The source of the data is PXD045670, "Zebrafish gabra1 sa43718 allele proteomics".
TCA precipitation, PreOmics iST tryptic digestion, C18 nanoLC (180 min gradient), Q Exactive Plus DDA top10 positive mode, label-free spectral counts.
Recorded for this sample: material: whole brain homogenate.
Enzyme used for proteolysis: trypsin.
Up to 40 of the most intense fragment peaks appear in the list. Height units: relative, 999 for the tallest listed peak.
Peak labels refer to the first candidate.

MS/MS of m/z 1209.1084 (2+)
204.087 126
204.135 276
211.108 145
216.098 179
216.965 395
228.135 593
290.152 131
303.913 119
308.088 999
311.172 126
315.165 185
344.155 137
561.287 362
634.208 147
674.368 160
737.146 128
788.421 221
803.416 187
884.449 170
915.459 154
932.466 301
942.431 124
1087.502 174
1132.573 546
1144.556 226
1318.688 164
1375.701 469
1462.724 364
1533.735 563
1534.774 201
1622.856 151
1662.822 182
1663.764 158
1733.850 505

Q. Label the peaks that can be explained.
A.
mz,ion
204.135,y2
211.108,b2-NH3
216.098,internal SQ
228.135,b2
315.165,y3-H2O
344.155,internal SQQ
561.287,y5
674.368,y6
803.416,y7
884.449,b8
932.466,y8
1132.573,y10
1318.688,y12
1375.701,y13
1462.724,y14
1662.822,y16
1733.850,y17

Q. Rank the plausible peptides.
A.
1. VQISQQAEASGSVSIEEIDLEGK (99%)

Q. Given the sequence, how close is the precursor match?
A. The error is +2.2 ppm relative to the theoretical m/z of 1209.1057.

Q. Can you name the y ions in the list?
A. y2, y5, y6, y7, y8, y10, y12, y13, y14, y16 and y17.

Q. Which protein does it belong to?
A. Lamin-B2 (lmnb2, B3DFN3), residues 428 to 450.